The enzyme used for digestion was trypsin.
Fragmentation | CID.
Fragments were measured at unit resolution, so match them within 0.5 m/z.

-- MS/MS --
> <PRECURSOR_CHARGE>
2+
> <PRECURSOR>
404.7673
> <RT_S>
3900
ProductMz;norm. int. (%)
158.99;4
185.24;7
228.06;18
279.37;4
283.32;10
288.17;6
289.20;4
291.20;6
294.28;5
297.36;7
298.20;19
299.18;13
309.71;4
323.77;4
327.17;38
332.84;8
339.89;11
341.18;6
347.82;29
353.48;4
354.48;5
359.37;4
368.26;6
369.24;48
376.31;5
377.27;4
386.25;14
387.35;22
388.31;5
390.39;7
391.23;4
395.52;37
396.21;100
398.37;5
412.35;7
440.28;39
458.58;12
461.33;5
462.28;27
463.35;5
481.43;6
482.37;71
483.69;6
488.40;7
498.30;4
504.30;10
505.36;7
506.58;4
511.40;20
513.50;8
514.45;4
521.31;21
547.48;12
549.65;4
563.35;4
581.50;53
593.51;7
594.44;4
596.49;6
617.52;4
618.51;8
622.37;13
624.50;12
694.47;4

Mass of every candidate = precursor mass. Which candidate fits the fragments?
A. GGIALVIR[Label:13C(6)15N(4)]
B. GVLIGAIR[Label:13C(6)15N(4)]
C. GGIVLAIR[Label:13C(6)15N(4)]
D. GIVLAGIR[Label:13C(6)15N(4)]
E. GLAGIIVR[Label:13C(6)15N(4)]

Option: C; peptide: GGIVLAIR[Label:13C(6)15N(4)].

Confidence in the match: 0.99
Annotated peaks:
* 185.24 = y1+
* 228.06 = b3+
* 298.20 = y2+
* 327.17 = b4+
* 347.82 = y6++
* 369.24 = y3+
* 396.21 = precursor-H2O++
* 440.28 = b5+
* 482.37 = y4+
* 511.40 = b6+
* 581.50 = y5+
* 624.50 = b7+
* 694.47 = y6+